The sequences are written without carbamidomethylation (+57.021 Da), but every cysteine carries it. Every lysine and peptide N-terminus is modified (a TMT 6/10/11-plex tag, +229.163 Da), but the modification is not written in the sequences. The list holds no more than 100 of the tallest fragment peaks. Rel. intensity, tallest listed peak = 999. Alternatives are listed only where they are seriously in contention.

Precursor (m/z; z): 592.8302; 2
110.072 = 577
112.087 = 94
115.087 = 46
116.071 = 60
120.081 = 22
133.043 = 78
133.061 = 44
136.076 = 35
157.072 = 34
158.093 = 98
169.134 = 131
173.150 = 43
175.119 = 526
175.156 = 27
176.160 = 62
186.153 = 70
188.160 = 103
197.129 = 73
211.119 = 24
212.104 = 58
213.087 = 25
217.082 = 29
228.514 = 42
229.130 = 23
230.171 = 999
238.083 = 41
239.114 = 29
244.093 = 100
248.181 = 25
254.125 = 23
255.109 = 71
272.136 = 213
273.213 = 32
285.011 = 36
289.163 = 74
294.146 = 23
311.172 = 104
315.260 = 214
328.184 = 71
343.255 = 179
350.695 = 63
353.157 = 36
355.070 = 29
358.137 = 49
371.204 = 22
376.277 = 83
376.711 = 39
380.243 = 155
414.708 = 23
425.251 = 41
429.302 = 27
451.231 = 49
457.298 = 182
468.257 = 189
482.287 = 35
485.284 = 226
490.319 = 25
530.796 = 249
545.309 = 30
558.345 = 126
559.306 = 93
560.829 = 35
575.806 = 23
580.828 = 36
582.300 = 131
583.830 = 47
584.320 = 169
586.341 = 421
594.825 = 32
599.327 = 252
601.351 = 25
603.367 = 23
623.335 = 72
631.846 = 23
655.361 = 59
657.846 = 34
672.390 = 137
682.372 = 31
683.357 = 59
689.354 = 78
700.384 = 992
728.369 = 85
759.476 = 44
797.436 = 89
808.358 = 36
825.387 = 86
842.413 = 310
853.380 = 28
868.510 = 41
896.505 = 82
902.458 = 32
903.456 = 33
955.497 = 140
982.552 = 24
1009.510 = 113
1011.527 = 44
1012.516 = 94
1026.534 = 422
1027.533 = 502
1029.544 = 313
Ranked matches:
- INENPVNR (prob. 0.99)
Modifications: only the fixed ones
Error: -4.5 ppm
Intensity explained: 57%
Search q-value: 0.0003
From protein: Cytosolic neutral trehalase (NTH1, P32356)
Species: Saccharomyces cerevisiae
Measured neutral mass: 1183.646 Da
Order not fixed by the main ion series: none
Fragment ions: {"imm(R-17)": 112.087, "y1-17": 158.093, "internal PV-28": 169.134, "y1": 175.119, "internal PV": 197.129, "internal NP": 212.104, "intact tag": 230.171, "internal NE": 244.093, "y2-17": 272.136, "y2": 289.163, "internal NPV": 311.172, "a1": 315.260, "b1": 343.255, "internal NEN": 358.137, "y3-17": 371.204, "a2": 429.302, "b2": 457.298, "y4-17": 468.257, "y4": 485.284, "a3": 558.345, "y5-17": 582.300, "precursor-18^2+": 583.830, "precursor-17^2+": 584.320, "b3": 586.341, "y5": 599.327, "a4": 672.390, "b4-18": 682.372, "b4-17": 683.357, "b4": 700.384, "y6": 728.369, "b5": 797.436, "y7-17": 825.387, "y7": 842.413, "a6": 868.510, "b6": 896.505}

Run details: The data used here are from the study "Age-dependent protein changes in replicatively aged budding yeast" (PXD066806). Organism: Saccharomyces cerevisiae. Experimental condition: strain: BY4743 (diploid); material: isolated nuclei. Digestion enzyme: trypsin. Source instrument: Q Exactive.